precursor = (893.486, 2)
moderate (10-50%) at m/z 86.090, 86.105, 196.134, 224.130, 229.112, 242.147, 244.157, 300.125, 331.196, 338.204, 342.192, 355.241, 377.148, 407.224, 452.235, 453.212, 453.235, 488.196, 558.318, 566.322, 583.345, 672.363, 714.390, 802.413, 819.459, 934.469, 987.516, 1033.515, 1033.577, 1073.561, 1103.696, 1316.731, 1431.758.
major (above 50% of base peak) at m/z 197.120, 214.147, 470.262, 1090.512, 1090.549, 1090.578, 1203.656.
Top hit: QILDLIGVDFNLNSPK - secure, 99%
PTMs: none
Elemental formula: C81H132N20O25
Share of listed intensity explained: 60%
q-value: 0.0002
From protein: DNA polymerase I (polA, Q9ZJE9)
Protein positions: 546-561
Species: Helicobacter pylori
Neutral mass: 1784.957 Da
Ions assigned: 1203.656 = y11, 214.147 = a2, 1090.549 = y10, 470.262 = b4, 244.157 = y2, 331.196 = y3, 242.147 = b2, 453.235 = b4-NH3, 934.469 = y8, 558.318 = y5, 1431.758 = y13, 1316.731 = y12, 819.459 = y7, 1073.561 = y10-NH3, 672.363 = y6, 452.235 = b4-H2O, 583.345 = b5, 802.413 = y7-NH3, 338.204 = b3-NH3, 566.322 = b5-NH3, 355.241 = b3, 1033.515 = y9, 377.148 = DFN internal

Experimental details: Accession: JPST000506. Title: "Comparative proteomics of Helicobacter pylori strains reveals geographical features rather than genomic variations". Sample details: organism: Helicobacter pylori. Proteins were proteolysed with trypsin.